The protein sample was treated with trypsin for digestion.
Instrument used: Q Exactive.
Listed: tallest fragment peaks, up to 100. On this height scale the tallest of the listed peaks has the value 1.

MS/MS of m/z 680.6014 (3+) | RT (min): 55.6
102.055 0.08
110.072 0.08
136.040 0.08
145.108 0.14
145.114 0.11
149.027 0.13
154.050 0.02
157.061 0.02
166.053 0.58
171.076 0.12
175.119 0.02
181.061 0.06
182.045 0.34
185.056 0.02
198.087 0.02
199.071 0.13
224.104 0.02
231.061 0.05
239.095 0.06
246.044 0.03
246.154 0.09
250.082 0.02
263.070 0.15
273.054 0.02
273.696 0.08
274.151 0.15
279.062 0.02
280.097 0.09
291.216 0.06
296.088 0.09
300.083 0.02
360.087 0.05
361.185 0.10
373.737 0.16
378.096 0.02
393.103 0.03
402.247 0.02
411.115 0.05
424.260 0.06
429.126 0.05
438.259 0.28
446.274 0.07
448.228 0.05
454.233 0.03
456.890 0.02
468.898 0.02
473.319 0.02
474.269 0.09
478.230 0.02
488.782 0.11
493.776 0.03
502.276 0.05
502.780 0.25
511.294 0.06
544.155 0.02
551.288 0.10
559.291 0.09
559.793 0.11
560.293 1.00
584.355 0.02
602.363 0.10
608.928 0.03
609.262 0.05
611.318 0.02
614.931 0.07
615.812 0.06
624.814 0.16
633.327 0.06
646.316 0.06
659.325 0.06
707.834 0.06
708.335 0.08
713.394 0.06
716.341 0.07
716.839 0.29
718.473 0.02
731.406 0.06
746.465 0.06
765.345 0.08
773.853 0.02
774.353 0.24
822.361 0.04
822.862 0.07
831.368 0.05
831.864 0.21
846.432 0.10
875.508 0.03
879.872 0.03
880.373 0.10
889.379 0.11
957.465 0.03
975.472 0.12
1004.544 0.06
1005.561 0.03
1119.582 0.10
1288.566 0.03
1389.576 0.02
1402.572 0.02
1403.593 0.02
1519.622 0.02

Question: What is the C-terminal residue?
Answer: M, methionine.

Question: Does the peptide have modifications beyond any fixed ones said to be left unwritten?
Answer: Yes. Present: an iTRAQ 4-plex tag on the N-terminus, an iTRAQ 4-plex tag on K4, phosphorylation on S9 and oxidation on M14.

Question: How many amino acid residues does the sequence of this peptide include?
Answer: The peptide has 14 residues.

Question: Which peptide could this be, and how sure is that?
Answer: [iTRAQ4plex]-ESLK[iTRAQ4plex]EEDES[Phospho]DDDNM[Oxidation]
Posterior probability: 99%

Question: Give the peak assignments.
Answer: 102.055 is immonium E | 166.053 is y1 | 231.061 is DD internal | 246.154 is a1 | 263.070 is y2-NH3 | 274.151 is b1 | 280.097 is y2 | 361.185 is b2 | 373.737 is b4^2 | 378.096 is y3-NH3 | 402.247 is K[iTRAQ4plex]E internal | 438.259 is b5^2 | 446.274 is a3 | 473.319 is SLK[iTRAQ4plex] internal | 474.269 is b3 | 493.776 is b6-H2O^2 | 502.780 is b6^2 | 551.288 is b7-H2O^2 | 560.293 is b7^2 | 602.363 is SLK[iTRAQ4plex]E internal | 615.812 is b8-H2O^2 | 624.814 is b8^2 | 646.316 is K[iTRAQ4plex]EED internal | 659.325 is b9-H3PO4^2 | 716.839 is b10-H3PO4^2 | 718.473 is a4 | 746.465 is b4 | 774.353 is b11-H3PO4^2 | 831.864 is b12-H3PO4^2 | 875.508 is b5 | 1004.544 is b6 | 1119.582 is b7

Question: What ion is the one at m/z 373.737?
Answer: The peak at m/z 373.737 belongs to b4^2, i.e. the first 4 residues (ESLK), charge 2+.

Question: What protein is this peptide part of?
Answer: Proteasome subunit alpha type-3 (Psma3, O70435), residues 242 to 255.

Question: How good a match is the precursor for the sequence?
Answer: Since the calculated m/z is 680.6008, the error works out to +0.9 ppm.